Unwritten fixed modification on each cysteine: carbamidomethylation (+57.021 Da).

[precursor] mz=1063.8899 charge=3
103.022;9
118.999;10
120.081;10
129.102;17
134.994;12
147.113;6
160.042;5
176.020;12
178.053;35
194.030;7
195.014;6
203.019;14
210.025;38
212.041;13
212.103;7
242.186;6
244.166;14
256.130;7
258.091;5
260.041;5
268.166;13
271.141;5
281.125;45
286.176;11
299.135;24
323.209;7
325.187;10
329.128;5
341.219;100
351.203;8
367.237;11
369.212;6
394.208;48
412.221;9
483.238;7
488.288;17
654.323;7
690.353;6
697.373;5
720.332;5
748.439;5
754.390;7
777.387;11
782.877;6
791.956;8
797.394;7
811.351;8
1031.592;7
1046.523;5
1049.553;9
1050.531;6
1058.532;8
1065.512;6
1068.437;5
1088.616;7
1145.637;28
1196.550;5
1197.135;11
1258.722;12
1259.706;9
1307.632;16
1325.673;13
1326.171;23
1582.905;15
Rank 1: (carb)-GPTIKPCPPCKCPAPNLLGGPSVFIFPPK
Assignment confidence: high
Not ruled out: -
Mods: carbamylation on the N-terminus; Chemical formula: C146H229N37O37S3; Theoretical neutral mass: 3188.6337 Da; Mass error: +4.4 ppm; Explained intensity: 59%; Backbone bonds with an ion: 15 of 28; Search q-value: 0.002; Order not shown by the fragments: G1-T3, P6-C7, P8-C12, P13-A14, P15-L17, P21-V23, F24-I25
Annotation:
103.022;9 unknown
118.999;10 unknown
120.081;10 imm(F)
129.102;17 y1-H2O
134.994;12 unknown
147.113;6 y1
160.042;5 unknown
176.020;12 unknown
178.053;35 unknown
194.030;7 unknown
195.014;6 unknown
203.019;14 unknown
210.025;38 unknown
212.041;13 unknown
212.103;7 int(PN)
242.186;6 int(IK)
244.166;14 y2
256.130;7 unknown
258.091;5 int(PC)
260.041;5 unknown
268.166;13 unknown
271.141;5 a3
281.125;45 b3-H2O
286.176;11 unknown
299.135;24 b3
323.209;7 y3-H2O
325.187;10 int(PNL)
329.128;5 int(CPA)
341.219;100 y3
351.203;8 unknown
367.237;11 unknown
369.212;6 unknown
394.208;48 b4-H2O
412.221;9 b4
483.238;7 int(KPCP)
488.288;17 y4
654.323;7 unknown
690.353;6 unknown
697.373;5 int(PTIKPC)
720.332;5 b12++
748.439;5 y6
754.390;7 unknown
777.387;11 unknown
782.877;6 unknown
791.956;8 y15++
797.394;7 b7
811.351;8 unknown
1031.592;7 y9
1046.523;5 unknown
1049.553;9 unknown
1050.531;6 unknown
1058.532;8 unknown
1065.512;6 unknown
1068.437;5 unknown
1088.616;7 y10
1145.637;28 y11
1196.550;5 unknown
1197.135;11 y22++
1258.722;12 y12
1259.706;9 unknown
1307.632;16 unknown
1325.673;13 y24++
1326.171;23 y24++ isotope
1582.905;15 y15

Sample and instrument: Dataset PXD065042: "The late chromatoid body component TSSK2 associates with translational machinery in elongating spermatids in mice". The sample derives from Mus musculus. The sample: strain: C57BL/6; material: testis lysate; treatment: anti-TSSK2 immunoprecipitation; extract: co-immunoprecipitation on Protein G beads. Digestion protease: trypsin. How were the spectra acquired? On Q Exactive HF, using HCD.